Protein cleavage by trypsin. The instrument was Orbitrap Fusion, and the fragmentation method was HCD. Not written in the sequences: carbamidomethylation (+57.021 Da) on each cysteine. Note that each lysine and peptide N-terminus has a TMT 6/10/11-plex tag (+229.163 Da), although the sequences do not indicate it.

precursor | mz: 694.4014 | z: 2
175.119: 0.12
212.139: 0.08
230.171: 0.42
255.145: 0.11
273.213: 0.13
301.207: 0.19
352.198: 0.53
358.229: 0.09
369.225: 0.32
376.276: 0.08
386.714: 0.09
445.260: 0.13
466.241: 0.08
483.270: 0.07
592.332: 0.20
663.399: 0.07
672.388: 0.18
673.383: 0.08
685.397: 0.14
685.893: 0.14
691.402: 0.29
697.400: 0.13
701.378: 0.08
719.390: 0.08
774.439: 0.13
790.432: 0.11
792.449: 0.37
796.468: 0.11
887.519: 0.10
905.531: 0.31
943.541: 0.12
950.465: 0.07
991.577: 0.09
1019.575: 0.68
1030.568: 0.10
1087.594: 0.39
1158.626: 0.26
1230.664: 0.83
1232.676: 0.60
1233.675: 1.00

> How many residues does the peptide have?
11 amino acid residues.

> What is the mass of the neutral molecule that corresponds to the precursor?
From (m/z − 1.00728) × 2 we get 1386.788 Da.

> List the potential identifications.
  AGSFVTLNPPR: secure

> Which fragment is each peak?
175.119: y1
230.171: whole tag
255.145: y2-NH3
273.213: a1
301.207: b1
352.198: y3-NH3
358.229: b2
369.225: y3
445.260: b3
466.241: y4-NH3
483.270: y4
592.332: b4
663.399: a5
673.383: b5-H2O
685.397: precursor-H2O^2+
685.893: precursor-NH3^2+
691.402: b5
697.400: y6
774.439: b6-H2O
792.449: b6
796.468: y7
887.519: b7-H2O
905.531: b7
943.541: y8
991.577: a8
1019.575: b8
1030.568: y9
1087.594: y10

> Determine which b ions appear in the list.
b1, b2, b3, b4, b5, b6, b7 and b8.

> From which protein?
C2 domain-containing protein (CHLRE_03g170150v5, A0A2K3DX01), residues 201 to 211.

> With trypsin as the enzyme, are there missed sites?
Zero missed sites.

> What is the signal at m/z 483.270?
The peak at m/z 483.270 belongs to y4, i.e. the last 4 residues (NPPR), charge 1+.